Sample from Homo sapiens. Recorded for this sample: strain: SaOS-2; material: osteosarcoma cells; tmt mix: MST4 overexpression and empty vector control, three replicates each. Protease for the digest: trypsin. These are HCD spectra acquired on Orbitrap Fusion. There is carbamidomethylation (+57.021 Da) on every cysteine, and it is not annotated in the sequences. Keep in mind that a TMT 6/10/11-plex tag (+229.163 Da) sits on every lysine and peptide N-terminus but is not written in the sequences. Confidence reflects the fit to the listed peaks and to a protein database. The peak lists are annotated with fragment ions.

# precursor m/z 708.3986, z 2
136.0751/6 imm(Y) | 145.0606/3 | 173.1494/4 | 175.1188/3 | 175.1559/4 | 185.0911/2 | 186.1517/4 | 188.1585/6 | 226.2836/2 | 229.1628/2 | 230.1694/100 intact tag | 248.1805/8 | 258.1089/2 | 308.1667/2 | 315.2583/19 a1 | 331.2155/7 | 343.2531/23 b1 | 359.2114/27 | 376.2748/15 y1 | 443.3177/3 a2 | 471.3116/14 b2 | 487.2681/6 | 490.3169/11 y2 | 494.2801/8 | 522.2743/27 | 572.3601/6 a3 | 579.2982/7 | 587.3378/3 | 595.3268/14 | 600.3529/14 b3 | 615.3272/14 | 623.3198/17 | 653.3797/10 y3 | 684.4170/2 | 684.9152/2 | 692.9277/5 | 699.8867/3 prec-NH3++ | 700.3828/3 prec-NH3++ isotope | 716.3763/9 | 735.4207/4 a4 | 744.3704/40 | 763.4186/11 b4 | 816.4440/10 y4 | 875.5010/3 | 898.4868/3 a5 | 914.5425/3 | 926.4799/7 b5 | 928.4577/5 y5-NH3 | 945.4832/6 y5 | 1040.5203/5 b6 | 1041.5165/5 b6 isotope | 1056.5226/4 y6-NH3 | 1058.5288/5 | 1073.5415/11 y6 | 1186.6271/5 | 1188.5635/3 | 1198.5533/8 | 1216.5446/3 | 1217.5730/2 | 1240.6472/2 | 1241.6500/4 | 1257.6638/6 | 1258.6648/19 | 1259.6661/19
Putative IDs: {"IQEYYNK": "firm, 99%"}
PTMs: only the fixed ones | Error: -2.5 ppm | Share of listed intensity explained: 49% | Cleavages seen: 6 of 6 | From protein: FYVE and coiled-coil domain-containing protein 1 (FYCO1, Q9BQS8) | Residues the ladder does not order: none